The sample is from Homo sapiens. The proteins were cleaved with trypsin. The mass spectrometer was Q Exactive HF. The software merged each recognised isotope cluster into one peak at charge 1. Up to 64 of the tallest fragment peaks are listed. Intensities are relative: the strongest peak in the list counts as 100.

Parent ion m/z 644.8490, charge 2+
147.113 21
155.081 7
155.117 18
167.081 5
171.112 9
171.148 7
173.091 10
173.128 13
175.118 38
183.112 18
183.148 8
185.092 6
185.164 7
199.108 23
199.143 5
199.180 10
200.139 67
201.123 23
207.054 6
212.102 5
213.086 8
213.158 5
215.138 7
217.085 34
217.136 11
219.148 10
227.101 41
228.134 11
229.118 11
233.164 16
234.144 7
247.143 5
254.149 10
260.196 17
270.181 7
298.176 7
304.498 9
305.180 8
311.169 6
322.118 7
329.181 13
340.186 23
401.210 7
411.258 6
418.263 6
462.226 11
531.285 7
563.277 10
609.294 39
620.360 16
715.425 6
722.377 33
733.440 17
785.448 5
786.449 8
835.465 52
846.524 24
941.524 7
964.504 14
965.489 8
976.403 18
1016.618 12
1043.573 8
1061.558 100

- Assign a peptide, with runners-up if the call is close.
  NIPELLFATDR, confident

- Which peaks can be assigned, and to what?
  y1 175.118 | a2 200.139 | b2 228.134 | internal IPE 340.186 | y4 462.226 | y9(2+) 531.285 | y5 609.294 | y6 722.377 | y7 835.465 | y8 964.504 | y9 1061.558

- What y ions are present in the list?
  y1, y4, y5, y6, y7, y8 and y9.

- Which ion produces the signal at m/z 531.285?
  What appears at m/z 531.285 is y9(2+), namely the last 9 residues (PELLFATDR), charge 2+.

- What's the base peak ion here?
  The peak at m/z 1061.558 is the ion y9, which here means the last 9 residues (PELLFATDR), charge 1+.